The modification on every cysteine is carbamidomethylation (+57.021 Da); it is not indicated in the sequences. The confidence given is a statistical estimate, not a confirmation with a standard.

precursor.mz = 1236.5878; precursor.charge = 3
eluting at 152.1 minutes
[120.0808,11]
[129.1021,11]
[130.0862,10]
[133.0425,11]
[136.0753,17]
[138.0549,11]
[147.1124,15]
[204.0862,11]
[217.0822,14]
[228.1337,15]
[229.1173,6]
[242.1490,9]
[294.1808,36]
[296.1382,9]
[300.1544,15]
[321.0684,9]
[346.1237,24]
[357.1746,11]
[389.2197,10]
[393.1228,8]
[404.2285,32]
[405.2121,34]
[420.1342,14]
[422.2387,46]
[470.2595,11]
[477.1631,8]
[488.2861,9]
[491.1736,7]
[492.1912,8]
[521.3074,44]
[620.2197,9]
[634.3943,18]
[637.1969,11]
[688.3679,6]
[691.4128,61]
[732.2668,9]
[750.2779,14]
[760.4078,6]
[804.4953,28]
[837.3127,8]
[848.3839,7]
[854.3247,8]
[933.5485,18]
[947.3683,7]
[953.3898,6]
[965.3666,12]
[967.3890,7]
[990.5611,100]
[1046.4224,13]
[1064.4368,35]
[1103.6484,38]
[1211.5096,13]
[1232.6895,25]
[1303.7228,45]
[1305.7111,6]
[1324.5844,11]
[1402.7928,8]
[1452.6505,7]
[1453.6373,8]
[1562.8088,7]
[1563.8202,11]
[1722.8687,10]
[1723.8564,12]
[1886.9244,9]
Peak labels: [(147.1124, "y1 +K"), (294.1808, "y2 +F"), (422.2387, "y3 +Q"), (521.3074, "y4 +V"), (634.3943, "y5 +L"), (691.4128, "y6 +G"), (804.4953, "y7 +L"), (933.5485, "y8 +E"), (990.5611, "y9 +G"), (1103.6484, "y10 +L"), (1232.6895, "y11 +E"), (1303.7228, "y12 +A"), (1402.7928, "y13 +V"), (1562.8088, "y14 +C"), (1722.8687, "y15 +C"), (217.0822, "b2 +SE"), (346.1237, "b3 +E"), (477.1631, "b4 +M"), (637.1969, "b5 +C"), (750.2779, "b6 +L"), (837.3127, "b7 +S"), (965.3666, "b8 +Q"), (1064.4368, "b9 +V"), (1211.5096, "b10 +F"), (1324.5844, "b11 +L"), (1452.6505, "b12 +Q"), (129.1021, "y1-H2O"), (130.0862, "y1-NH3"), (404.2285, "y3-H2O"), (405.2121, "y3-NH3"), (732.2668, "b6-H2O"), (947.3683, "b8-H2O"), (1046.4224, "b9-H2O"), (228.1337, "internal QV"), (229.1173, "internal VE"), (242.1490, "internal LQ"), (300.1544, "internal VEA"), (321.0684, "internal CC"), (357.1746, "internal QVE"), (389.2197, "internal FLQ"), (420.1342, "internal CCV"), (470.2595, "internal LQVE"), (488.2861, "internal QVFL"), (491.1736, "internal CCVA"), (492.1912, "internal MCLS"), (120.0808, "immonium F"), (133.0425, "immonium C(cam)"), (136.0753, "immonium Y"), (1563.8202, "y14 isotope")]
Best hit: SEEMCLSQVFLQVEAAYCCVAELGELGLVQFK [confident]
Modified residues: only the fixed ones | Formula: C162H255N39O52S4 | Monoisotopic mass: 3706.7391 Da | Precursor mass error: +0.7 ppm | Share of listed intensity explained: 88% | Bonds covered: 26 of 31 | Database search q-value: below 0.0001 | Protein: V-type proton ATPase 116 kDa subunit a 4 (Atp6v0a4, Q920R6) | Protein positions: 7-38 | Residues whose order the peaks leave open: S1-E2, V13-Y17

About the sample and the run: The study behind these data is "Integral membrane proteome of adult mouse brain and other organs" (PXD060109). Sampled organism(s): Mus musculus. Experimental condition: genotype: wild type; material: kidney; extract: integral membrane fraction (carbonate-extracted); time: adult. Proteins were cut into peptides with trypsin.